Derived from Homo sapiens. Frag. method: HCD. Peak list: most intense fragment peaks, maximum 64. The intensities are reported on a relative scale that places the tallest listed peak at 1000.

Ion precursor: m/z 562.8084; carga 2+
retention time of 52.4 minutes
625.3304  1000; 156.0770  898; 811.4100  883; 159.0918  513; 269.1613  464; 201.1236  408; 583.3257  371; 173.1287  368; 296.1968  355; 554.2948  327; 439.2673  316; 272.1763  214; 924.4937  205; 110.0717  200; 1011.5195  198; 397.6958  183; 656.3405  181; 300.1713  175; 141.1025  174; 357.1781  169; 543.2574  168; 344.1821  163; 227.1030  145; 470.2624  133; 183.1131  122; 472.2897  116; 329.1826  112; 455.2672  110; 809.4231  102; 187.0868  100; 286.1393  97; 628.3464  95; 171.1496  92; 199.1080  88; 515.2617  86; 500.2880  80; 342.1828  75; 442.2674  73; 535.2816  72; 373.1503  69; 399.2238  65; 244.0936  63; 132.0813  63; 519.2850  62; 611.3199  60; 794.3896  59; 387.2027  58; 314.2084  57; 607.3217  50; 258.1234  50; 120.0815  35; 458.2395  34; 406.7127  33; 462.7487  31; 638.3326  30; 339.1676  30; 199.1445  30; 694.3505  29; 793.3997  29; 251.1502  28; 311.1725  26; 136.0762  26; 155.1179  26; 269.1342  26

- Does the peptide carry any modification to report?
  No, there is none to report.

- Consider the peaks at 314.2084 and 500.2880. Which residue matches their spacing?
  The difference is 186.0796, which corresponds to tryptophan (W), residue mass 186.0793.

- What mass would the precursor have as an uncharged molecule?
  1123.602 Da. Working: subtract the proton mass 1.00728 from the m/z, then multiply by 2.

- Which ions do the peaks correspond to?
  y1 at 156.0770; y2 at 269.1613; y4 at 439.2673; y5 at 554.2948; y6 at 625.3304; y7 at 811.4100; y8 at 924.4937; y8++ at 462.7487; y9 at 1011.5195; b2 at 201.1236; b3 at 314.2084; b4 at 500.2880; y2-H2O at 251.1502; y6-H2O at 607.3217; y7-H2O at 793.3997; b2-H2O at 183.1131; b3-H2O at 296.1968; a2 at 173.1287; a4 at 472.2897; internal ADG at 244.0936; internal WA at 258.1234; internal LW-CO at 272.1763; internal DGL at 286.1393; internal LW at 300.1713; internal ADGL at 357.1781; internal WAD at 373.1503; internal SLW at 387.2027; internal DGLI at 399.2238; internal SLWA at 458.2395; immonium H at 110.0717; immonium W at 159.0918

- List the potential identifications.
  LSLWADGLIH (firm)

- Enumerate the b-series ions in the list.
  b2, b3 and b4.

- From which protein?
  Phosphatidylinositol-3,5-bisphosphate 3-phosphatase MTMR14 (MTMR14, Q8NCE2), residues 346 to 355.

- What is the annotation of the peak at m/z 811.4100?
  m/z 811.4100 = y7; the last 7 residues (WADGLIH), charge 1+.